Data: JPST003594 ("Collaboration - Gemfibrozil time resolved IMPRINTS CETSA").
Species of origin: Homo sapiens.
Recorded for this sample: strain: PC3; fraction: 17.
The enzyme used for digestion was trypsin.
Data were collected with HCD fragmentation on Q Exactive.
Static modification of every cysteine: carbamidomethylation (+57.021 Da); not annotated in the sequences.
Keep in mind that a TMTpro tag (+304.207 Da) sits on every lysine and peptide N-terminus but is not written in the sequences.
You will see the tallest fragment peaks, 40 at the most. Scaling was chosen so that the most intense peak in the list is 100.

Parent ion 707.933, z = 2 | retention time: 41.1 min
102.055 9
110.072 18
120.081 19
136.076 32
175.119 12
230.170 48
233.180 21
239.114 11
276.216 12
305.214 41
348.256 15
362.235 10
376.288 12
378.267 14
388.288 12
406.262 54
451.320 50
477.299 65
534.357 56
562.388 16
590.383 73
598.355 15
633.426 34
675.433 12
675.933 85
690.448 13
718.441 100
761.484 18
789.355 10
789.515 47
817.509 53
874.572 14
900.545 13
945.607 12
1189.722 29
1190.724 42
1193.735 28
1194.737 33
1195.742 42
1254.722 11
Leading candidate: TALQVM(+15.99)K [very high]
Chemical formula: C50[13C]14H113N11[15N]4O17S; Calculated mass: 1413.8511 Da; Share of listed intensity explained: 64%; Bonds covered: 6 of 6; Measured neutral mass: 1413.851 Da
Marked peaks:
cleaved tag	305.214
a1	378.267
b1	406.262
y1	451.320
b2	477.299
y2-CH4SO	534.357
a3	562.388
b3	590.383
y2	598.355
y3-CH4SO	633.426
precursor-CH4SO^2	675.933
a4	690.448
b4	718.441
y4-CH4SO	761.484
a5	789.515
b5	817.509
y5-CH4SO	874.572
b6-CH4SO	900.545
y6-CH4SO	945.607